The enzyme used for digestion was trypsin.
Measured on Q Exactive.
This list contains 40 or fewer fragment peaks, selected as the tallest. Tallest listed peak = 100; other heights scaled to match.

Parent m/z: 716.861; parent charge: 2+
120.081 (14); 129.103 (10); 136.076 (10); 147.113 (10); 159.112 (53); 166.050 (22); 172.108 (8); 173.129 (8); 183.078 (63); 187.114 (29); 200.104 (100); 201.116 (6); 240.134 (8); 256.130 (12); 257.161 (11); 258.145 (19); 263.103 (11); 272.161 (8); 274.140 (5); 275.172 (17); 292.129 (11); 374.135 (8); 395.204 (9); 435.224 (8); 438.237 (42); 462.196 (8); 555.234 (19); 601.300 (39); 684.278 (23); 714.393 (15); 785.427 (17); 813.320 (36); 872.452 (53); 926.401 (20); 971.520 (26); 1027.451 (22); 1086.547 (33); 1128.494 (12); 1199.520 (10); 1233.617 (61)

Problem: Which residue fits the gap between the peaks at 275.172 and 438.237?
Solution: Subtraction gives 163.065, which matches the residue mass of tyrosine (Y) (163.063).

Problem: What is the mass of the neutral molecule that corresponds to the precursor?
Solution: Result 1431.707 Da; calc: (m/z − 1.00728) × 2.

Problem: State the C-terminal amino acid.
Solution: It is lysine (K).

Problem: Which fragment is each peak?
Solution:
ion	m/z
y1	147.113
y2	275.172
y3	438.237
y4	601.300
y6	785.427
y7	872.452
y8	971.520
y9	1086.547
y10	1233.617
b2	200.104
b4	462.196
y1-H2O	129.103
y2-H2O	257.161
y2-NH3	258.145
b2-NH3	183.078
a2	172.108
FD internal	263.103
SAL internal	272.161
YQ internal	292.129
SALY internal	435.224
imm(F)	120.081
imm(Y)	136.076

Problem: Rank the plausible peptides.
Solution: AQFDVSALYYQK
Confidence: secure, 99%
Also possible: n/a

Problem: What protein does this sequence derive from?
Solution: Sugar ABC transporter, periplasmic sugar-binding protein (BruAb1_0230, Q57FE7), residues 142 to 153.

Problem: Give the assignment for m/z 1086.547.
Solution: You are looking at y9 at m/z 1086.547, which corresponds to the last 9 residues (DVSALYYQK), charge 1+.

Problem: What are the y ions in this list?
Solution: y1, y2, y3, y4, y6, y7, y8, y9 and y10.